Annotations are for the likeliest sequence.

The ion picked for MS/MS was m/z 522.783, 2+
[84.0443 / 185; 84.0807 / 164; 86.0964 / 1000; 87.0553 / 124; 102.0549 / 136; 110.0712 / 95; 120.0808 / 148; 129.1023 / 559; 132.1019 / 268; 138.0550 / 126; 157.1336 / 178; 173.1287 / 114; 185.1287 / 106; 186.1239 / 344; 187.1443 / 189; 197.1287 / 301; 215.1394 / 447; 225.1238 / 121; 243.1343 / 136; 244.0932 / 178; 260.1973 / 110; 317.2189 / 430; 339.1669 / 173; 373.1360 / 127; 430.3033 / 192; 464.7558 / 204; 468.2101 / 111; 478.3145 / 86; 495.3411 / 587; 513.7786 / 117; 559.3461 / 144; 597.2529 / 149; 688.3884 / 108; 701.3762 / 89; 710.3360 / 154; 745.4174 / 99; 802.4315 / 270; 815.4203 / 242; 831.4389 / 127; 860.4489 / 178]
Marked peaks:
86.0964 → immonium L/I
215.1394 → a2
317.2189 → y3
186.1239 → int. GK
802.4315 → y7
132.1019 → y1
430.3033 → y4
84.0443 → immonium E-H2O
244.0932 → int. NE
339.1669 → b3-H2O
84.0807 → immonium K-NH3
710.3360 → b6-H2O
597.2529 → b5-H2O
559.3461 → y5
243.1343 → b2
102.0549 → a1
373.1360 → int. NEE
87.0553 → immonium N
225.1238 → b2-H2O
513.7786 → precursor-H2O^2+
468.2101 → b4-H2O
260.1973 → y2
688.3884 → y6
Call: ELNEEIGKL
Confidence: almost certain, 99%
Mods: none
Calculated monoisotopic mass: 1043.5499 Da
Intensity explained: 60%
Bond coverage: 7 of 8
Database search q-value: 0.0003
Residues whose order the peaks leave open: E1-L2

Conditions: The biological source of the sample is Homo sapiens. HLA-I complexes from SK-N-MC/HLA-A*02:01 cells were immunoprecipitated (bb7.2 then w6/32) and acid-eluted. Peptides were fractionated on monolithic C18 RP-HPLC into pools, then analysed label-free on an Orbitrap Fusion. Sample conditions: run type: fraction series; strain: SK-N-MC expressing HLA-A*02:01; material: cells; health: Ewing sarcoma; treatment: interferon gamma; dose: 100 IU/mL; time: 24 h; extract: HLA class I peptides (bb7.2 immunoprecipitation); fraction: 9. Take into account that no protease digestion was applied to these peptides. The spectra come from Orbitrap Fusion, and fragmentation was by HCD.